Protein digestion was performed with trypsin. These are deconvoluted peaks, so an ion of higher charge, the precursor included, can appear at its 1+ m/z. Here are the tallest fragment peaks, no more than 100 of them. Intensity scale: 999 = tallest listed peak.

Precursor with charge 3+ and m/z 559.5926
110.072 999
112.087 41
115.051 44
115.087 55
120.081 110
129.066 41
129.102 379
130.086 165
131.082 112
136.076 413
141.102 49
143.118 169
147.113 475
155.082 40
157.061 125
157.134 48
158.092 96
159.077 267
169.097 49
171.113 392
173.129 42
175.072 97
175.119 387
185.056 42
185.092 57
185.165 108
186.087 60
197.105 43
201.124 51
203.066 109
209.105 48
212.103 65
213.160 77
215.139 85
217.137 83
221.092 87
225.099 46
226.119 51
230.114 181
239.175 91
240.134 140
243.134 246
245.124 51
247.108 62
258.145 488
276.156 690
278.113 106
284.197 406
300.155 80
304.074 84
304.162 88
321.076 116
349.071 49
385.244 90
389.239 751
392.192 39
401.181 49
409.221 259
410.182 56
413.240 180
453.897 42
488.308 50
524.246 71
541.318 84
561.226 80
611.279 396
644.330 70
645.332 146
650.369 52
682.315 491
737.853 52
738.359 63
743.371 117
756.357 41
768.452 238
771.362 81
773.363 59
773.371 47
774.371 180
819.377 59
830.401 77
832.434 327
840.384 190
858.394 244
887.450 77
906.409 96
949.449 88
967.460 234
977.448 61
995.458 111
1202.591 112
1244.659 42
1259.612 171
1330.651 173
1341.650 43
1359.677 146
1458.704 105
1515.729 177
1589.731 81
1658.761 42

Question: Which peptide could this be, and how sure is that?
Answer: SDDSRPLSHASDFSR
How sure: 0.99

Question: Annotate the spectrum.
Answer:
* 110.072 = immonium H
* 112.087 = immonium R-NH3
* 120.081 = immonium F
* 158.092 = y1-NH3+
* 175.072 = a2+
* 175.119 = y1+
* 185.056 = b2-H2O+
* 203.066 = b2+
* 245.124 = y2-NH3+
* 392.192 = y3-NH3+
* 401.181 = y7-H2O++
* 409.221 = y3+
* 453.897 = y12+++
* 524.246 = y4+
* 561.226 = b5+
* 611.279 = y5+
* 682.315 = y6+
* 737.853 = y13++
* 738.359 = y13++ M+1
* 743.371 = a7+
* 771.362 = b7+
* 819.377 = y7+
* 830.401 = a8+
* 840.384 = b8-H2O+
* 858.394 = b8+
* 906.409 = y8+
* 967.460 = a9+
* 977.448 = b9-H2O+
* 995.458 = b9+
* 1359.677 = y12+
* 1589.731 = y14+